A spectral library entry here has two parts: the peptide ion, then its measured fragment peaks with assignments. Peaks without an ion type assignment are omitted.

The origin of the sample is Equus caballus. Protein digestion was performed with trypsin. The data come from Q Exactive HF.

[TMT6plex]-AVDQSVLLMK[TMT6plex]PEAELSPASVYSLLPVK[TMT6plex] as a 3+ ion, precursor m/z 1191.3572
```text
136.076 Th / 5 (imm. Y)
141.102 Th / 2 (PA-CO internal)
169.097 Th / 4 (PA internal)
201.123 Th / 2 (LS internal)
227.102 Th / 4 (PE internal)
230.170 Th / 71 (cleaved tag)
238.118 Th / 7 (SPA-H2O internal)
256.129 Th / 7 (SPA internal)
273.211 Th / 8 (a1)
298.139 Th / 4 (PEA internal)
301.206 Th / 19 (b1)
343.161 Th / 2 (VDQ internal)
355.197 Th / 2 (PASV internal)
372.280 Th / 5 (a2)
376.275 Th / 47 (y1)
400.275 Th / 12 (b2)
427.182 Th / 4 (PEAE internal)
475.344 Th / 6 (y2)
489.305 Th / 3 (MK[TMT6plex] internal)
515.303 Th / 48 (b3)
518.261 Th / 2 (PASVY internal)
572.397 Th / 100 (y3)
602.390 Th / 2 (LMK[TMT6plex] internal)
605.292 Th / 2 (PASVYS internal)
615.366 Th / 2 (a4)
627.298 Th / 2 (PEAELS internal)
643.361 Th / 11 (b4)
685.481 Th / 18 (y4)
702.399 Th / 3 (a5)
712.382 Th / 4 (b5-H2O)
715.472 Th / 2 (LLMK[TMT6plex] internal)
730.393 Th / 16 (b5)
772.467 Th / 20 (b10++)
772.969 Th / 26 (b10++ iso1)
798.565 Th / 4 (y5)
801.467 Th / 4 (a6)
811.450 Th / 4 (b6-H2O)
829.462 Th / 17 (b6)
885.515 Th / 6 (b12++)
885.596 Th / 6 (y6)
886.016 Th / 9 (b12++ iso1)
921.034 Th / 3 (b13++)
921.535 Th / 6 (b13++ iso1)
942.545 Th / 19 (b7)
985.555 Th / 12 (b14++)
1042.097 Th / 6 (b15++)
1042.598 Th / 9 (b15++ iso1)
1048.661 Th / 6 (y7)
1055.629 Th / 15 (b8)
1076.608 Th / 2 (b16-H2O++)
1077.108 Th / 5 (b16-NH3++)
1085.614 Th / 7 (b16++)
1086.115 Th / 14 (b16++ iso1)
1169.656 Th / 2 (b18++)
1170.159 Th / 3 (b18++ iso1)
1186.671 Th / 6 (b9)
1187.673 Th / 6 (b9 iso1)
1254.204 Th / 3 (b20-NH3++)
1402.853 Th / 3 (y11)
1403.854 Th / 4 (y11 iso1)
1543.929 Th / 3 (b10)
1544.932 Th / 4 (b10 iso1)
```
Match probability: 0.99

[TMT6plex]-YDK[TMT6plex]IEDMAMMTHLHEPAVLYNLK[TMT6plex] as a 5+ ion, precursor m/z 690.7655
```text
110.072 Th / 89 (imm. H)
136.076 Th / 100 (imm. Y)
141.102 Th / 6 (PA-CO internal)
169.097 Th / 11 (PA internal)
211.119 Th / 3 (TH-CO internal)
221.103 Th / 2 (TH-H2O internal)
223.155 Th / 5 (HL-CO internal)
230.170 Th / 33 (cleaved tag)
239.113 Th / 8 (TH internal)
249.098 Th / 11 (HE-H2O internal)
251.150 Th / 8 (HL internal)
267.108 Th / 17 (HE internal)
268.165 Th / 6 (PAV internal)
278.113 Th / 9 (YN internal)
376.275 Th / 100 (y1)
380.192 Th / 7 (LHE internal)
391.197 Th / 2 (LYN internal)
433.262 Th / 4 (b3++)
435.198 Th / 5 (HEPA internal)
477.244 Th / 2 (LHEP internal)
489.359 Th / 49 (y2)
489.804 Th / 4 (b4++)
508.260 Th / 11 (b2)
554.325 Th / 7 (b5++)
586.375 Th / 24 (y3-NH3)
603.402 Th / 55 (y3)
611.839 Th / 47 (b6++)
642.317 Th / 13 (b12+++)
677.359 Th / 16 (b7++)
680.011 Th / 8 (b13+++)
712.878 Th / 39 (b8++)
725.698 Th / 19 (b14+++)
749.439 Th / 21 (y4-NH3)
766.465 Th / 22 (y4)
768.712 Th / 44 (b15+++)
778.398 Th / 33 (b9++)
801.062 Th / 18 (b16+++)
824.742 Th / 16 (b17+++)
843.918 Th / 21 (b10++)
857.764 Th / 3 (b18+++)
862.523 Th / 4 (y5-NH3)
879.549 Th / 4 (y5)
885.437 Th / 26 (b11-H2O++)
894.442 Th / 33 (b11++)
953.967 Th / 7 (b12-H2O++)
962.971 Th / 14 (b12++)
1019.513 Th / 12 (b13++)
1088.044 Th / 3 (b14++)
1152.566 Th / 4 (b15++)
1222.672 Th / 4 (b6)
1555.782 Th / 2 (b9)
1787.883 Th / 2 (b11)
```
Match probability: 0.99

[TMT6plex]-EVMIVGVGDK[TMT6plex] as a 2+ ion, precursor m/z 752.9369
```text
203.121 Th / 1 (VM-CO internal)
217.137 Th / 2 (MI-CO internal)
230.170 Th / 100 (cleaved tag)
231.116 Th / 5 (VM internal)
245.131 Th / 2 (MI internal)
331.217 Th / 25 (a1)
344.199 Th / 3 (y5-NH3++)
359.212 Th / 66 (b1)
359.249 Th / 2 (y1-NH3)
376.275 Th / 77 (y1)
430.286 Th / 17 (a2)
458.281 Th / 58 (b2)
473.292 Th / 2 (y2-H2O)
474.275 Th / 1 (y2-NH3)
491.302 Th / 7 (y2)
548.324 Th / 23 (y3)
561.326 Th / 9 (a3)
589.321 Th / 90 (b3)
647.392 Th / 9 (y4)
674.410 Th / 11 (a4)
686.403 Th / 1 (y5-H2O)
702.405 Th / 46 (b4)
704.413 Th / 37 (y5)
743.937 Th / 1 (precursor-H2O++)
773.480 Th / 3 (a5)
801.473 Th / 20 (b5)
803.481 Th / 21 (y6)
858.495 Th / 18 (b6)
916.566 Th / 10 (y7)
929.565 Th / 3 (a7)
957.564 Th / 6 (b7)
1047.606 Th / 9 (y8)
1129.609 Th / 4 (b9)
1146.675 Th / 5 (y9)
```
Match probability: 0.99

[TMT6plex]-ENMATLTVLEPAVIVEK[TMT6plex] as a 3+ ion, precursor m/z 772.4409
```text
141.102 Th / 34 (PA-CO internal)
143.118 Th / 7 (AV-CO internal)
169.097 Th / 100 (PA internal)
171.113 Th / 3 (AV internal)
173.128 Th / 6 (TV-CO internal)
185.165 Th / 17 (VL-CO internal)
187.144 Th / 12 (TL-CO internal)
197.128 Th / 21 (TL-H2O internal)
201.123 Th / 8 (TV internal)
213.159 Th / 15 (VL internal)
215.139 Th / 9 (TL internal)
227.102 Th / 4 (EP internal)
230.170 Th / 82 (cleaved tag)
243.134 Th / 13 (LE internal)
268.165 Th / 70 (PAV internal)
298.140 Th / 4 (EPA internal)
314.207 Th / 3 (LTV internal)
331.218 Th / 3 (a1)
359.212 Th / 11 (b1)
376.275 Th / 84 (y1)
381.249 Th / 20 (PAVI internal)
473.255 Th / 23 (b2)
480.318 Th / 5 (PAVIV internal)
487.307 Th / 9 (y2-H2O)
505.318 Th / 93 (y2)
576.301 Th / 10 (a3)
604.296 Th / 41 (b3)
604.386 Th / 98 (y3)
647.338 Th / 9 (a4)
675.333 Th / 92 (b4)
717.470 Th / 71 (y4)
748.384 Th / 6 (a5)
758.370 Th / 36 (b5-H2O)
776.380 Th / 83 (b5)
816.539 Th / 25 (y5)
861.469 Th / 5 (a6)
871.454 Th / 14 (b6-H2O)
887.576 Th / 11 (y6)
889.465 Th / 37 (b6)
962.515 Th / 4 (a7)
972.502 Th / 91 (b7-H2O)
984.628 Th / 65 (y7)
990.512 Th / 42 (b7)
1061.584 Th / 4 (a8)
1071.571 Th / 23 (b8-H2O)
1089.580 Th / 15 (b8)
1095.657 Th / 4 (y8-H2O)
1113.670 Th / 7 (y8)
1202.665 Th / 12 (b9)
1226.751 Th / 3 (y9)
1331.706 Th / 8 (b10)
```
Match probability: 0.99